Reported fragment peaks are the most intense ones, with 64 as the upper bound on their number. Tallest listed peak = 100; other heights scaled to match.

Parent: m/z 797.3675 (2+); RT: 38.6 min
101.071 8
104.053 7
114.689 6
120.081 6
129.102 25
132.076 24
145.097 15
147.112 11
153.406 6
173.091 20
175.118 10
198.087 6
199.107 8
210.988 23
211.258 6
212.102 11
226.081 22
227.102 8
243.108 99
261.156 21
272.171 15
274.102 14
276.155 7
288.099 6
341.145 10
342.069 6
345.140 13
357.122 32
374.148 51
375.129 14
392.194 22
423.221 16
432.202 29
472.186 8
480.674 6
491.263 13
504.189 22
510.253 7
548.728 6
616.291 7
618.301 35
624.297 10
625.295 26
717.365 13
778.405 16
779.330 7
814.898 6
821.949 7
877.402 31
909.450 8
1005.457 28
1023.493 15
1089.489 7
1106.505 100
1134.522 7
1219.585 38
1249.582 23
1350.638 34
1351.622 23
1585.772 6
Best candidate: ATGDPENMSTVVMNK
Certainty: 99%
Formula: C64H108N18O25S2; Intensity explained: 31%; Residues whose order the peaks leave open: A1-T2, G3-D4, P5-E6, S9-V11
Peak annotations:
- 104.05: immonium M
- 129.10: y1-H2O
- 145.10: a2
- 147.11: y1
- 173.09: b2
- 212.10: b3-H2O
- 261.16: y2
- 274.10: TGD internal
- 341.15: PEN internal
- 345.14: b4
- 357.12: ENM-H2O internal
- 375.13: ENM internal
- 392.19: y3
- 472.19: PENM internal
- 491.26: y4
- 616.29: y11-H2O 2+
- 625.30: y11 2+
- 778.41: y7
- 909.45: y8
- 1023.49: y9
- 1134.52: y10-H2O
- 1249.58: y11

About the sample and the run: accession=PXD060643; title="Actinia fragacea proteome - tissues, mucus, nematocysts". Organism(s): Actinia fragacea. Sample details: material: nematocysts; extract: SDT buffer protein extract, trypsin digest. Digestion protease: trypsin. Measurements were performed with Q Exactive HF as the instrument.